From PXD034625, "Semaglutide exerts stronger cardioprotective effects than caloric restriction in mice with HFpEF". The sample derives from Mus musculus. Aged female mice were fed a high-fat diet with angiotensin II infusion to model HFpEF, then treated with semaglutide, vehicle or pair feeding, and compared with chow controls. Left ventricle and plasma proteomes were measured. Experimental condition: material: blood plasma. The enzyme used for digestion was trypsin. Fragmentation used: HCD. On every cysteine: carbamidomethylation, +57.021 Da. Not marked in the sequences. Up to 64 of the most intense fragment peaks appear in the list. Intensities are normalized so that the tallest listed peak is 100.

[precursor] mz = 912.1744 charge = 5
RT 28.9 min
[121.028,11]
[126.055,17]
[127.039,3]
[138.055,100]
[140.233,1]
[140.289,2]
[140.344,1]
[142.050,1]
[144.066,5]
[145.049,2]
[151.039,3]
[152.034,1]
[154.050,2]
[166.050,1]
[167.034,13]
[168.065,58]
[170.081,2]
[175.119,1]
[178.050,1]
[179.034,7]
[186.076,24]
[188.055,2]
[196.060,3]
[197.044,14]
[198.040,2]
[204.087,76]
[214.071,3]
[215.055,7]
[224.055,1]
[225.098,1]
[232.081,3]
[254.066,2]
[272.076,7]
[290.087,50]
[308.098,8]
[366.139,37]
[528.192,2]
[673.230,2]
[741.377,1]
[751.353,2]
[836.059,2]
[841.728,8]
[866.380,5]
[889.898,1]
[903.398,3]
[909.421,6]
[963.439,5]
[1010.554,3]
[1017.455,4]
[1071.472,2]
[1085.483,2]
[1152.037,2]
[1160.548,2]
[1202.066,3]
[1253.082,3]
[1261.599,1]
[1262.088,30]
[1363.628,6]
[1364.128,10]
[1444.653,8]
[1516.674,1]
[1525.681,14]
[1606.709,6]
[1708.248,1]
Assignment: none found
Observed mass: 4555.836 Da